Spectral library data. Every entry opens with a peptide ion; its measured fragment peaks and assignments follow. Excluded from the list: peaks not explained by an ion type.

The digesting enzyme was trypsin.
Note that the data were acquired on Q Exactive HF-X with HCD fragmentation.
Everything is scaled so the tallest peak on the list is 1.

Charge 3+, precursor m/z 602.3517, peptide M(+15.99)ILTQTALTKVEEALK
mass=101.073 intensity=0.05 assignment=immonium Q
mass=102.057 intensity=0.05 assignment=immonium E
mass=129.104 intensity=0.19 assignment=y1-H2O
mass=130.088 intensity=0.10 assignment=y1-NH3
mass=147.115 intensity=0.21 assignment=y1
mass=197.131 intensity=0.07 assignment=b2-CH4SO
mass=233.135 intensity=1.00 assignment=a2
mass=260.199 intensity=0.06 assignment=y2
mass=261.130 intensity=0.25 assignment=b2
mass=310.216 intensity=0.06 assignment=b3-CH4SO
mass=331.237 intensity=0.07 assignment=y3
mass=374.215 intensity=0.18 assignment=b3
mass=460.280 intensity=0.06 assignment=y4
mass=581.015 intensity=0.31 assignment=precursor-CH4SO+++
mass=589.328 intensity=0.07 assignment=y5
mass=656.888 intensity=0.07 assignment=y12-H2O++
mass=657.375 intensity=0.15 assignment=y12-NH3++
mass=665.892 intensity=0.11 assignment=y12++
mass=688.397 intensity=0.13 assignment=y6
mass=716.416 intensity=0.38 assignment=y13++
mass=763.955 intensity=0.07 assignment=y14-H2O++
mass=772.958 intensity=0.46 assignment=y14++
mass=816.491 intensity=0.09 assignment=y7
mass=917.543 intensity=0.19 assignment=y8
mass=1030.628 intensity=0.11 assignment=y9
mass=1101.664 intensity=0.09 assignment=y10
mass=1202.711 intensity=0.10 assignment=y11
P(correct): 99%

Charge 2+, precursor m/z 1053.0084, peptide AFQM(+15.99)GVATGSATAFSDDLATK
mass=101.073 intensity=0.23 assignment=immonium Q
mass=120.083 intensity=0.32 assignment=immonium F
mass=129.104 intensity=0.10 assignment=y1-H2O
mass=147.115 intensity=0.11 assignment=y1
mass=191.120 intensity=0.14 assignment=a2
mass=219.115 intensity=0.11 assignment=b2
mass=248.165 intensity=0.15 assignment=y2
mass=276.105 intensity=0.11 assignment=int. QM(+15.99)
mass=276.140 intensity=0.16 assignment=int. FQ
mass=304.137 intensity=0.20 assignment=int. M(+15.99)GV
mass=319.202 intensity=0.21 assignment=y3
mass=347.176 intensity=0.39 assignment=b3
mass=375.173 intensity=0.13 assignment=int. M(+15.99)GVA
mass=432.198 intensity=0.08 assignment=int. QM(+15.99)GV
mass=432.288 intensity=0.15 assignment=y4
mass=494.211 intensity=0.28 assignment=b4
mass=547.317 intensity=0.19 assignment=y5
mass=551.232 intensity=0.21 assignment=b5
mass=586.308 intensity=0.21 assignment=b6-CH4SO
mass=622.306 intensity=0.24 assignment=a6
mass=633.282 intensity=0.10 assignment=b6-NH3
mass=650.304 intensity=0.38 assignment=b6
mass=657.342 intensity=0.10 assignment=b7-CH4SO
mass=662.343 intensity=0.10 assignment=y6
mass=721.347 intensity=0.16 assignment=b7
mass=749.376 intensity=0.30 assignment=y7
mass=804.378 intensity=0.10 assignment=b8-H2O
mass=822.389 intensity=0.08 assignment=b8
mass=896.447 intensity=0.29 assignment=y8
mass=934.947 intensity=0.10 assignment=y19-H2O++
mass=967.482 intensity=0.22 assignment=y9
mass=1021.011 intensity=0.09 assignment=precursor-CH4SO++
mass=1068.534 intensity=0.28 assignment=y10
mass=1139.565 intensity=0.20 assignment=y11
mass=1283.626 intensity=0.68 assignment=y13
mass=1366.670 intensity=0.08 assignment=y14-H2O
mass=1384.675 intensity=0.59 assignment=y14
mass=1437.695 intensity=0.14 assignment=y15-H2O
mass=1455.715 intensity=1.00 assignment=y15
mass=1611.807 intensity=0.25 assignment=y17
mass=1758.843 intensity=0.10 assignment=y18
P(correct): 99%

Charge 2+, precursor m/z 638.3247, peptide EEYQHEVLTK
mass=101.073 intensity=0.06 assignment=immonium Q
mass=102.057 intensity=0.09 assignment=a1
mass=110.073 intensity=0.11 assignment=immonium H
mass=129.104 intensity=0.48 assignment=y1-H2O
mass=130.088 intensity=0.29 assignment=y1-NH3
mass=136.078 intensity=0.42 assignment=immonium Y
mass=147.115 intensity=0.56 assignment=y1
mass=230.153 intensity=0.18 assignment=y2-H2O
mass=231.100 intensity=0.23 assignment=a2
mass=241.085 intensity=0.16 assignment=b2-H2O
mass=248.164 intensity=0.52 assignment=y2
mass=259.096 intensity=0.32 assignment=b2
mass=267.112 intensity=0.07 assignment=int. HE
mass=292.133 intensity=0.12 assignment=int. YQ
mass=361.250 intensity=0.18 assignment=y3
mass=363.717 intensity=0.08 assignment=y6++
mass=366.183 intensity=0.07 assignment=int. HEV
mass=404.151 intensity=0.06 assignment=b3-H2O
mass=418.741 intensity=0.07 assignment=y7-H2O++
mass=460.320 intensity=0.14 assignment=y4
mass=479.267 intensity=0.08 assignment=int. HEVL
mass=509.280 intensity=0.30 assignment=y8++
mass=564.797 intensity=0.08 assignment=y9-H2O++
mass=565.292 intensity=0.06 assignment=y9-NH3++
mass=573.800 intensity=0.11 assignment=y9++
mass=589.370 intensity=0.19 assignment=y5
mass=629.319 intensity=1.00 assignment=precursor-H2O++
mass=687.284 intensity=0.08 assignment=b5
mass=726.423 intensity=0.45 assignment=y6
mass=816.327 intensity=0.14 assignment=b6
mass=836.478 intensity=0.06 assignment=y7-H2O
mass=837.459 intensity=0.08 assignment=y7-NH3
mass=854.485 intensity=0.12 assignment=y7
mass=1010.471 intensity=0.15 assignment=b8-H2O
mass=1017.544 intensity=0.19 assignment=y8
mass=1028.485 intensity=0.14 assignment=b8
P(correct): 99%